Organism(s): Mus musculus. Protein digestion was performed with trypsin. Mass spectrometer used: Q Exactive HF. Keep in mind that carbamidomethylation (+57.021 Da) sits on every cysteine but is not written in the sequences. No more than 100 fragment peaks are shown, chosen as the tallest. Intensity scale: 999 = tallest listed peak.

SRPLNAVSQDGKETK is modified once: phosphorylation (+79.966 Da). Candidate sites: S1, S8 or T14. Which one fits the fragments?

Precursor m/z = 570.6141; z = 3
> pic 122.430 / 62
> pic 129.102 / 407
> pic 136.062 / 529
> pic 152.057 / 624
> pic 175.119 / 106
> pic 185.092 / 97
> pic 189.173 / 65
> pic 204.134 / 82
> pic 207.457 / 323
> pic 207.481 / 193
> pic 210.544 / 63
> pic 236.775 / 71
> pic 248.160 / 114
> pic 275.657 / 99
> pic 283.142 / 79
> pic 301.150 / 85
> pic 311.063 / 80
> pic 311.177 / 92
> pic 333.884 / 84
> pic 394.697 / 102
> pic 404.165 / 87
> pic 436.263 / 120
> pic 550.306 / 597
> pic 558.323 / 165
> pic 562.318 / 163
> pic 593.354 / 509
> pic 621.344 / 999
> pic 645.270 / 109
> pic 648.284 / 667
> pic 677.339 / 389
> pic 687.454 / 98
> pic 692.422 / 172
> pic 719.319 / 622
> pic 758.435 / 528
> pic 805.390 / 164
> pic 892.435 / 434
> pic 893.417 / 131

The modification is placed on S1, which gives S[Phospho]RPLNAVSQDGKETK. A fit to b5 at 648.284, b6 at 719.319 and y8 at 892.435 is obtained with S1 and not with S8. A modification at S1 accounts for b5 at 648.284, b6 at 719.319 and y8 at 892.435, whereas one at T14 does not.

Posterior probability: 99%
Explained peaks: b6-H3PO4 (621.344), b5 (648.284), b6 (719.319), b5-H3PO4 (550.306), y8 (892.435), y1-H2O (129.102), y6 (677.339), y7 (805.390), y5 (562.318), b4-H3PO4 (436.263), y2 (248.160), y7-NH3++ (394.697), b5-H3PO4++ (275.657), b6-H3PO4++ (311.177), int. DGK (301.150)